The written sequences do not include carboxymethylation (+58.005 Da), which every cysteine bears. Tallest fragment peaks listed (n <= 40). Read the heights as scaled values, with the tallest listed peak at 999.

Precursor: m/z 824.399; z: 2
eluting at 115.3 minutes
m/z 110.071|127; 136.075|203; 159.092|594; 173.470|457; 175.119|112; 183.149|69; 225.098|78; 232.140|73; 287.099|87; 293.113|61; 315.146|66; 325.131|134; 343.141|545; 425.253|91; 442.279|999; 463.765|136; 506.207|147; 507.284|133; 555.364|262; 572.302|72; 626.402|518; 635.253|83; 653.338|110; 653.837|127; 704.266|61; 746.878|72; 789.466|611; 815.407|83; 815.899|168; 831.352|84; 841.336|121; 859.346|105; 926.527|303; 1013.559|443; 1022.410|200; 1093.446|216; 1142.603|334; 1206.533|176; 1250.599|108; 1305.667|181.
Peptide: [Formyl]-QWYESHYALPLGR, probability 0.90
Chemical formula: C77H106N20O21; Explained intensity: 90%; Taxon: Homo sapiens
Peak assignments: 110.071: immonium H; 136.075: immonium Y; 159.092: immonium W; 175.119: y1; 225.098: int(SH); 232.140: y2; 293.113: int(YE); 315.146: a2; 325.131: b2-H2O; 343.141: b2; 425.253: y4-NH3; 442.279: y4; 463.765: y8++; 506.207: b3; 507.284: y9++; 555.364: y5; 626.402: y6; 635.253: b4; 653.338: y11++; 653.837: y11++ isotope; 704.266: b5-H2O; 789.466: y7; 815.407: prec-H2O++; 815.899: prec-NH3++; 831.352: a6; 841.336: b6-H2O; 859.346: b6; 926.527: y8; 1013.559: y9; 1022.410: b7; 1093.446: b8; 1142.603: y10; 1206.533: b9; 1305.667: y11

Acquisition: Species of origin: Homo sapiens. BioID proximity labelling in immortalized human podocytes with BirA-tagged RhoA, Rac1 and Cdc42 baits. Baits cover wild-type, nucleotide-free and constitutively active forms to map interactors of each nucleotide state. Sample details: material: immortalized podocytes, streptavidin pulldown; treatment: BioID bait Rac1; genotype: nucleotide-free mutant. Proteolytic enzyme: trypsin. Acquisition was done on Orbitrap Fusion.